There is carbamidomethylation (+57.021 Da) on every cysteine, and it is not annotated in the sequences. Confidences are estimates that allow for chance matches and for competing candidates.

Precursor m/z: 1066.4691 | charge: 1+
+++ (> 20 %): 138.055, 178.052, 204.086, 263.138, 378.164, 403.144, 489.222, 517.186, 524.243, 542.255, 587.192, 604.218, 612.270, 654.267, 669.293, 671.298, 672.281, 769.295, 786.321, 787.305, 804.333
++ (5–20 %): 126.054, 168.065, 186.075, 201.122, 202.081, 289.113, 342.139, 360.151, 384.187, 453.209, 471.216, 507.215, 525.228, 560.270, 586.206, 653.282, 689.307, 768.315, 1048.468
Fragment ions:
y2+ +PF: 263.14
y3+ +D: 378.16
b2+ +SI: 201.12
b6+: 560.27
b7+ +E: 689.31
b8+ +D: 804.33
y3-H2O+: 360.15
b5-H2O+: 471.22
b6-H2O+: 542.26
b7-H2O+: 671.30
b7-NH3+: 672.28
b8-H2O+: 786.32
b8-NH3+: 787.31
internal SN: 202.08
internal SNS: 289.11
internal SAED: 403.14
Suggested sequence: SISNSAEDPF
Probability correct: 99%
PTMs: none
Theoretical neutral mass: 1065.4615 Da
Precursor error: +0.3 ppm
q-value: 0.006
Precursor neutral mass: 1065.462 Da

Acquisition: This one is from Mus musculus. Measurement was carried out with no protease digestion. Tandem mass spectra were obtained on Q Exactive.